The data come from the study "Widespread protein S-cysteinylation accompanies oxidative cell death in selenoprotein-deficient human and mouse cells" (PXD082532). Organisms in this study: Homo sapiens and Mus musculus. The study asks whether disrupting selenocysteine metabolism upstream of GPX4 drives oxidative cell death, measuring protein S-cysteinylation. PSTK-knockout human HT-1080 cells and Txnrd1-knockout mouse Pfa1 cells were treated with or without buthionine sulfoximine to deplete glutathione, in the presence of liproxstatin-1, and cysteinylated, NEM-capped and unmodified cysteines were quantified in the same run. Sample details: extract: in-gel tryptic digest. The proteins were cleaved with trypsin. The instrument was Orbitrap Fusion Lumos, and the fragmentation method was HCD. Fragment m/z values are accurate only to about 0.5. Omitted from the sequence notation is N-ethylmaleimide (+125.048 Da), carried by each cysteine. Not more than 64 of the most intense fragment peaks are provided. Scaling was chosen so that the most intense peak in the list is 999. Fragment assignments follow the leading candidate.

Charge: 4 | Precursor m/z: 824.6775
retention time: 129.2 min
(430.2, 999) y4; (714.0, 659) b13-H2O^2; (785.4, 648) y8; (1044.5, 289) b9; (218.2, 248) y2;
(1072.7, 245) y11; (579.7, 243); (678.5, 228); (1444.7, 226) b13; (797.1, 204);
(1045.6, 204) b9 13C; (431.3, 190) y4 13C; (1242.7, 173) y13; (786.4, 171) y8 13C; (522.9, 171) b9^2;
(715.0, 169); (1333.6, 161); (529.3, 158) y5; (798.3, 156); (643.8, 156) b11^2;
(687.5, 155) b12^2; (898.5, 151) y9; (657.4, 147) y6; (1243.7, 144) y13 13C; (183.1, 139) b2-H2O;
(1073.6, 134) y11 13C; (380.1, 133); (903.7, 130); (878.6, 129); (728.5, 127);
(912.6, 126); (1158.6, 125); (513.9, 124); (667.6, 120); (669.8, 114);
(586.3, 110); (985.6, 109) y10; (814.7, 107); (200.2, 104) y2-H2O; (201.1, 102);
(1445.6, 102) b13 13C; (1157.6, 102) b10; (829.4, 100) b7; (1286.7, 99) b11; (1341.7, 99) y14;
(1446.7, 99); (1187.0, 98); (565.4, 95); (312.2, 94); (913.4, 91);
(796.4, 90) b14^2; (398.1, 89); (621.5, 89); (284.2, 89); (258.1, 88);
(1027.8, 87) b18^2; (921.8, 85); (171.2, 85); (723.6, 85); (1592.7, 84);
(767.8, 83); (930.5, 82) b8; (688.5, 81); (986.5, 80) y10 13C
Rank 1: [Acetyl]-ASLDRPFTNLESAFYSIVGLSSLGAQVPDAK (prob. 70%)
Observed mass: 3294.681 Da